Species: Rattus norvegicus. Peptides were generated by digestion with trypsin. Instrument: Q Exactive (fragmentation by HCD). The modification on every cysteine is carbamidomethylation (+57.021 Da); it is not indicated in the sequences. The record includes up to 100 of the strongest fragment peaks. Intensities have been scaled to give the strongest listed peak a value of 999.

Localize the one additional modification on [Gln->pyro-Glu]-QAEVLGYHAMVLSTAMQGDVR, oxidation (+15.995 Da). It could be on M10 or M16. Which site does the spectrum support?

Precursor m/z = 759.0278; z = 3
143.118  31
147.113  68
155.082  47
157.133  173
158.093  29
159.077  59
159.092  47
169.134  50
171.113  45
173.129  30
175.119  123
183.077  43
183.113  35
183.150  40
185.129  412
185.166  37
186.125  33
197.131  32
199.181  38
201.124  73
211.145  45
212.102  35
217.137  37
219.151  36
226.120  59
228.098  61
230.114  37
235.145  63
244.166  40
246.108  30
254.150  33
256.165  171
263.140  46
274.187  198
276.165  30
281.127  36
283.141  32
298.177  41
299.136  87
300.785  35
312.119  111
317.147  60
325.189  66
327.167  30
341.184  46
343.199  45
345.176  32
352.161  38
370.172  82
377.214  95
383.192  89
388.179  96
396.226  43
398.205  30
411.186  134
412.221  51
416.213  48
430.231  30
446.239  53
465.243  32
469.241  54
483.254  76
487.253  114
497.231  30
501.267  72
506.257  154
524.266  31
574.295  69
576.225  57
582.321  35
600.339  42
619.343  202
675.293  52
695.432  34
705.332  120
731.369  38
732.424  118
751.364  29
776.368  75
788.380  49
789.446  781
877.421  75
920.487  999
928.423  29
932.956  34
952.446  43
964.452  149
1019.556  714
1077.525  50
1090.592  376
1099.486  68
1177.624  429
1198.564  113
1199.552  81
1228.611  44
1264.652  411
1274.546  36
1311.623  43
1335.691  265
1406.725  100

M10 accounts for y6 at 705.332, y9 at 964.452 and b11 at 1198.564, which M16 cannot do. [Gln->pyro-Glu]-QAEVLGYHAM[Oxidation]VLSTAMQGDVR, modified at M10.

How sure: probable, 90%
Peak assignments:
m/z 175.119: y1
m/z 274.187: y2
m/z 446.239: y4
m/z 574.295: y5
m/z 705.332: y6
m/z 776.368: y7
m/z 877.421: y8
m/z 964.452: y9
m/z 1077.525: y10
m/z 932.956: y17^2+
m/z 183.077: b2
m/z 312.119: b3
m/z 411.186: b4
m/z 524.266: b5
m/z 952.446: b9
m/z 1099.486: b10
m/z 1198.564: b11
m/z 1311.623: b12
m/z 158.093: y1-NH3
m/z 506.257: b5-H2O
m/z 155.082: a2
m/z 383.192: a4